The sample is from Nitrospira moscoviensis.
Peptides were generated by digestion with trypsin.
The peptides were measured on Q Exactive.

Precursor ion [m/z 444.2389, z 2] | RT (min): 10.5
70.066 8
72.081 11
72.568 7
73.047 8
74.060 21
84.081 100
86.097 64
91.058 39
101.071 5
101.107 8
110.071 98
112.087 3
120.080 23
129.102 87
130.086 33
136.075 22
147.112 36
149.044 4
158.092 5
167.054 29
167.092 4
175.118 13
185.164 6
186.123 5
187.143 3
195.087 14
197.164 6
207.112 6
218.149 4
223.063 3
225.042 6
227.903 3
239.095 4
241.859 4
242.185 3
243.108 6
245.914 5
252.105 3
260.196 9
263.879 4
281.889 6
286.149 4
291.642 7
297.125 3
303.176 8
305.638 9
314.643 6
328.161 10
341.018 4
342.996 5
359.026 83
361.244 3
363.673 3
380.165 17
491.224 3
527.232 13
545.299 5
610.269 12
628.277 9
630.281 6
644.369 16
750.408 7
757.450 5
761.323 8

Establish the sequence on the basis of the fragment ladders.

Precursor m/z = 444.2389, charge = 2+, neutral mass = 886.463 Da.

y ladder from the C-terminus, baseline water + proton = 19.018:
y1 147.112: +128.094 = K
y2 260.196: +113.084 = L/I
y3 361.244: +101.048 = T
y(n) 750.408: +389.164 = a gap that this step does not resolve
Last y ion to MH+: 137.06 = H

b ions: N-terminus first, starting mass one proton (1.007):
b2 195.087: +194.080 = possibly G + H
b3 252.105: +57.018 = G
b4 380.165: +128.060 = Q
b5 527.232: +147.067 = F
b6 628.277: +101.045 = T
MH+ minus water minus the last b ion: 241.18 = possibly K + L/I

From b 195.087, y 750.408 and the neutral mass: 57.02 = G

It matches HGGQFTIK, which is 886.466 Da by calculation. Caveat: nothing in these steps tells L from I.

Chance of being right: 99%
Assignments: T immonium 74.060; K-NH3 immonium 84.081; L/I immonium 86.097; Q immonium 101.071; K immonium 101.107; H immonium 110.071; F immonium 120.080; y1-H2O 129.102; y1-NH3 130.086; y1 147.112; a2 167.092; b2 195.087; y2-H2O 242.185; GGQ internal 243.108; b3 252.105; y2 260.196; b6-H2O 2+ 305.638; b6 2+ 314.643; y3 361.244; b4 380.165; b5 527.232; b6-H2O 610.269; b6 628.277; y7 750.408